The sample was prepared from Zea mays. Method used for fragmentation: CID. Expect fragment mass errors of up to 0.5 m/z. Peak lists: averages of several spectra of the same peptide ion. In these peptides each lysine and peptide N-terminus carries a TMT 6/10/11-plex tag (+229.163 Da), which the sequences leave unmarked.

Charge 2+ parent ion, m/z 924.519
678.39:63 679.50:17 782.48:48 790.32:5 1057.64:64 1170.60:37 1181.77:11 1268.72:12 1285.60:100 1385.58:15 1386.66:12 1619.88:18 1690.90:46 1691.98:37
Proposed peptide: GYISPYFITNSK
Match confidence: fairly high
Runners-up: none close
Modified residues: only the fixed ones; Elemental formula: C82[13C]8H136N16[15N]2O23; Calculated monoisotopic mass: 1847.0235 Da; Bond coverage: 4 of 11; Order taken from the database: G1-I3, S4-F7, T9-N10, S11-K12
Assigned peaks:
- y9, 1285.60
- b7, 1057.64
- y4, 678.39
- b8, 1170.60
- y4 M+1, 679.50
- b10, 1385.58
- b10 M+1, 1386.66
- y9-NH3, 1268.72
- y8-NH3, 1181.77